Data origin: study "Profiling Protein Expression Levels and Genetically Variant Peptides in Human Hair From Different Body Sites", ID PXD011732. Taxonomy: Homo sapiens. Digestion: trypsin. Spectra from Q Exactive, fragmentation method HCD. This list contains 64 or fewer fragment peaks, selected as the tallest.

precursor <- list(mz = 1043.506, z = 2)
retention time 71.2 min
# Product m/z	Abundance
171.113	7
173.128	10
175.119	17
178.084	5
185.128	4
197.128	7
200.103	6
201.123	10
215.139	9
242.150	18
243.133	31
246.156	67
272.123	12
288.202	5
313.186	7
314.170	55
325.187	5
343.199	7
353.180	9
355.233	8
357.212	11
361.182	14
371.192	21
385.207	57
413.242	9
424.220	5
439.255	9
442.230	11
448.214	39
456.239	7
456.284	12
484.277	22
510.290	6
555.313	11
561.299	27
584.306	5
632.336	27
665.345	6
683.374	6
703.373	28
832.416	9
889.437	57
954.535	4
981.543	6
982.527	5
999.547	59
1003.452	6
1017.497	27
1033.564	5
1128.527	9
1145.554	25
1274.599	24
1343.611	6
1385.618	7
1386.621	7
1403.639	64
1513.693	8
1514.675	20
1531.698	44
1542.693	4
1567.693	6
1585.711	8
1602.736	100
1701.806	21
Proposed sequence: LEAAVAE[Carbamidomethyl]AEQQGEAALSDAR
ID confidence: 70%
Runners-up: none close
Peak assignments: 175.12 [y1+] | 246.16 [y2+] | 361.18 [y3+] | 448.21 [y4+] | 561.30 [y5+] | 632.34 [y6+] | 703.37 [y7+] | 832.42 [y8+] | 889.44 [y9+] | 1017.50 [y10+] | 1145.55 [y11+] | 1274.60 [y12+] | 1531.70 [y14+] | 1602.74 [y15+] | 1701.81 [y16+] | 243.13 [b2+] | 314.17 [b3+] | 385.21 [b4+] | 484.28 [b5+] | 555.31 [b6+] | 1128.53 [y11-NH3+] | 1513.69 [y14-H2O+] | 1514.68 [y14-NH3+] | 1585.71 [y15-NH3+] | 215.14 [a2+] | 357.21 [a4+] | 456.28 [a5+] | 171.11 [internal AV] | 173.13 [internal LS-CO] | 185.13 [internal AL] | 201.12 [internal LS] | 242.15 [internal AAV] | 272.12 [internal EAA] | 313.19 [internal AAVA] | 343.20 [internal AALS] | 371.19 [internal EAAV]